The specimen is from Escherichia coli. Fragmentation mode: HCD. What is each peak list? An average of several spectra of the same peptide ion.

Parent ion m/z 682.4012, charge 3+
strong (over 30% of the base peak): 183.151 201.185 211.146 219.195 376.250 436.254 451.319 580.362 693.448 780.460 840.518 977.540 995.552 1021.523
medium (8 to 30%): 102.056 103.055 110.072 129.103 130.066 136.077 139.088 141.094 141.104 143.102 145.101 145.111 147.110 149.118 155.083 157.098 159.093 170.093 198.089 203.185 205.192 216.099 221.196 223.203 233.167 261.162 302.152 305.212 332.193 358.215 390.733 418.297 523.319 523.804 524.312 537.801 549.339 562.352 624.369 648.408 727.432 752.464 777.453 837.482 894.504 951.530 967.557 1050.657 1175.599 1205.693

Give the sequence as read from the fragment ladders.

The precursor has m/z 682.4012 and charge 3+, which gives a neutral mass of 2044.182 Da.

y-ion series, C-terminus onward, starting at 19.018 (water plus a proton):
y1 451.319: +432.301 = K(+304.21)
y2 580.362: +129.043 = E
y3 693.448: +113.086 = L/I
y4 840.518: +147.070 = F
y6 1050.657: +210.139 = tentatively L/I + P, order unknown
Going from the last y ion to the whole peptide (MH+): 994.53 = residues left unassigned

From a start of one proton (1.007), the b ions read from the N-terminal end:
b1 376.250: +375.243 = A with the terminal +304.21
b2 523.319: +147.069 = F
b3 624.369: +101.050 = T
b? 780.460: +156.091 = tentatively R, or G + V, order unknown
b? 837.482: +57.022 = G
b? 894.504: +57.022 = G
b? 995.552: +101.048 = T
b? 1205.693: +210.141 = tentatively L/I + P, order unknown

These singly charged ions give only part of the sequence: [iTRAQ8plex]-AFT<156.091>GGT<210.141>FLEK[iTRAQ8plex]. Mass does not tell L from I, so L stands for either.

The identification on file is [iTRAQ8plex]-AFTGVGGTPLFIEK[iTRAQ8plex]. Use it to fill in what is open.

156.091 Da is GV, whose residues add up to 156.090.
210.141 Da is PL, whose residues add up to 210.137.
Calculated mass 2044.182 Da; observed 2044.182 Da.

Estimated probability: 99%
Labelled peaks: Imm-E = 102.06, int GGT-H2O = 198.09, int GGT = 216.10, tag ion = 305.21, int PLF = 358.22, b1 = 376.25, y1 = 451.32, b2 = 523.32, y2-H2O = 562.35, y2 = 580.36, b3 = 624.37, y3 = 693.45, a5 = 752.46, b5 = 780.46, b6 = 837.48, y4 = 840.52, b7 = 894.50, a8 = 967.56, b8-H2O = 977.54, b8 = 995.55, y6 = 1050.66, b10 = 1205.69